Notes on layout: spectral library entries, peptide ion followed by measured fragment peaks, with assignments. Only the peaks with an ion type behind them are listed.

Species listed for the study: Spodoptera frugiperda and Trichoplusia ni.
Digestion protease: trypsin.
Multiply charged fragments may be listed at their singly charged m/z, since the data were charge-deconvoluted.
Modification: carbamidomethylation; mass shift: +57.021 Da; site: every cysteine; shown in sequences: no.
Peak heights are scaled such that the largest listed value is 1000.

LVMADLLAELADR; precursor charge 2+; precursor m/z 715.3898
112.087 : 13 = Imm-R-NH3
157.134 : 15 = LA-CO internal
158.092 : 67 = y1-NH3
173.092 : 55 = AE-CO internal
175.090 : 103 = MA-CO internal
175.119 : 704 = y1
183.077 : 44 = AE-H2O internal
185.130 : 56 = LA internal
185.165 : 1000 = a2
199.180 : 52 = LL-CO internal
201.087 : 45 = AE internal
201.123 : 50 = DL-CO internal
203.085 : 94 = MA internal
203.121 : 54 = VM-CO internal
213.160 : 709 = b2
215.139 : 27 = EL-CO internal
227.175 : 66 = LL internal
229.118 : 54 = DL internal
231.117 : 45 = VM internal
243.134 : 13 = EL internal
290.146 : 60 = y2
300.155 : 72 = ADL internal
318.112 : 383 = MAD internal
342.203 : 75 = DLL internal
344.155 : 39 = y3-NH3
344.201 : 82 = b3
361.183 : 74 = y3
413.239 : 69 = ADLL internal
417.181 : 32 = VMAD internal
431.196 : 86 = MADL internal
457.241 : 28 = y4-NH3
474.268 : 297 = y4
530.265 : 56 = b5
585.300 : 14 = y5-H2O
586.284 : 13 = y5-NH3
603.308 : 168 = y5
643.342 : 13 = b6
674.347 : 636 = y6
787.430 : 543 = y7
900.514 : 469 = y8
1015.541 : 507 = y9
1068.560 : 24 = y10-H2O
1069.548 : 15 = y10-NH3
1086.578 : 519 = y10
1217.619 : 823 = y11
1316.686 : 26 = y12
How sure: 99%

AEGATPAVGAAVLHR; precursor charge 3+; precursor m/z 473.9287
110.072 : 226 = Imm-H
129.066 : 62 = GA internal
129.102 : 222 = VG-CO internal
141.102 : 223 = PA-CO internal
143.118 : 107 = AV-CO internal
157.097 : 43 = VG internal
158.093 : 53 = y1-NH3
169.097 : 473 = PA internal
171.113 : 79 = AV internal
173.092 : 850 = a2
175.119 : 449 = y1
181.097 : 58 = TP-H2O internal
185.165 : 141 = VL-CO internal
187.071 : 35 = EG internal
199.108 : 110 = TP internal
200.102 : 36 = GAA internal
201.087 : 361 = b2
213.160 : 51 = VL internal
230.114 : 90 = a3
252.136 : 68 = ATP-H2O internal
258.109 : 153 = b3
268.165 : 144 = PAV internal
270.144 : 112 = ATP internal
295.151 : 55 = y2-NH3
312.179 : 166 = y2
325.185 : 57 = PAVG internal
396.225 : 40 = PAVGA internal
408.234 : 35 = y3-NH3
425.262 : 222 = y3
467.264 : 48 = PAVGAA internal
524.332 : 173 = y4
580.270 : 36 = b7-H2O
595.368 : 255 = y5
666.405 : 171 = y6
706.399 : 40 = y7-NH3
723.426 : 1000 = y7
822.494 : 511 = y8
893.532 : 304 = y9
990.584 : 609 = y10
1073.617 : 42 = y11-H2O
1091.639 : 39 = y11
How sure: 99%

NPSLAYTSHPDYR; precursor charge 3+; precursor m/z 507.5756
110.072 : 585 = Imm-H
136.076 : 341 = Imm-Y
157.097 : 57 = PS-CO internal
157.133 : 38 = LA-CO internal
158.092 : 51 = y1-NH3
167.081 : 55 = PS-H2O internal
173.129 : 179 = SL-CO internal
175.119 : 212 = y1
183.113 : 61 = SL-H2O internal
184.108 : 66 = a2
185.092 : 68 = PS internal
185.128 : 31 = LA internal
195.076 : 141 = b2-NH3
197.104 : 38 = SH-CO internal
201.123 : 136 = SL internal
207.113 : 141 = AY-CO internal
212.103 : 153 = b2
213.087 : 29 = PD internal
225.098 : 65 = SH internal
235.108 : 74 = AY internal
272.160 : 57 = SLA internal
281.125 : 46 = b3-H2O
282.106 : 44 = b3-NH3
326.144 : 43 = TSH internal
336.156 : 101 = AYT internal
338.182 : 1000 = y2
453.210 : 47 = y3
532.252 : 27 = y4-H2O
533.236 : 36 = y4-NH3
550.262 : 512 = y4
687.320 : 219 = y5
774.351 : 191 = y6
857.394 : 26 = y7-H2O
875.400 : 252 = y7
1038.464 : 176 = y8
1091.488 : 27 = y9-H2O
1109.500 : 143 = y9
How sure: 99%